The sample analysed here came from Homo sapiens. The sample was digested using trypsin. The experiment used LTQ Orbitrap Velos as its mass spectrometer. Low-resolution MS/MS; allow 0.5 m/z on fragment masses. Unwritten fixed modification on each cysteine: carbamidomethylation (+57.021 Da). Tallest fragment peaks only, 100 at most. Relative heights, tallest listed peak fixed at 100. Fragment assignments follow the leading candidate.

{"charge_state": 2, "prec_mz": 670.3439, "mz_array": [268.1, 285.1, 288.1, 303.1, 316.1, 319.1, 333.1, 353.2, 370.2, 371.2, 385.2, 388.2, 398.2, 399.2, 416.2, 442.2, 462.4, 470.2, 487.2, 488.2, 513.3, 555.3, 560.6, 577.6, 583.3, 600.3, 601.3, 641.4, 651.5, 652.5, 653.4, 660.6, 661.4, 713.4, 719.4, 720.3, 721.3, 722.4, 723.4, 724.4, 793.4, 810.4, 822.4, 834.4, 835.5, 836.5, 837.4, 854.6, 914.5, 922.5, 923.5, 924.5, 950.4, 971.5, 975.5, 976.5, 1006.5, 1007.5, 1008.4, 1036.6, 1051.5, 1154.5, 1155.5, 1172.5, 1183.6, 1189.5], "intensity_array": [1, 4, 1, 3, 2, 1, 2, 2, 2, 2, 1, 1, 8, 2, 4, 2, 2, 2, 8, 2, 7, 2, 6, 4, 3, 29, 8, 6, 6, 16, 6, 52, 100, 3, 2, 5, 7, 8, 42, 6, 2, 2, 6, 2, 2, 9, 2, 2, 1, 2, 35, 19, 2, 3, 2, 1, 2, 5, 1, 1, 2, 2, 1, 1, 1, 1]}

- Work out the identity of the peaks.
    513.3 y4
  723.4 y6
  836.5 y7
  950.4 y8
  1007.5 y9
  1154.5 y10
  316.1 b3-NH3
  487.2 b5-NH3
  600.3 b6-NH3
  810.4 b8-NH3
  661.4 p-H2O^2
  488.2 b5-NH3 iso1
  601.3 b6-NH3 iso1
  724.4 y6 iso1
  837.4 y7 iso1
  1008.4 y9 iso1
  1155.5 y10 iso1

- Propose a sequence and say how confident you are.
  QGFGNLPICMAK[Label:2H(4)]
Match probability: 99%

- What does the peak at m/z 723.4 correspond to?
  The identity of the m/z 723.4 peak is y6: the last 6 residues (PICMAK), charge 1+.

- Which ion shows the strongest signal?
  You are looking at p-H2O^2 at m/z 661.4, which corresponds to the whole peptide after loss of water.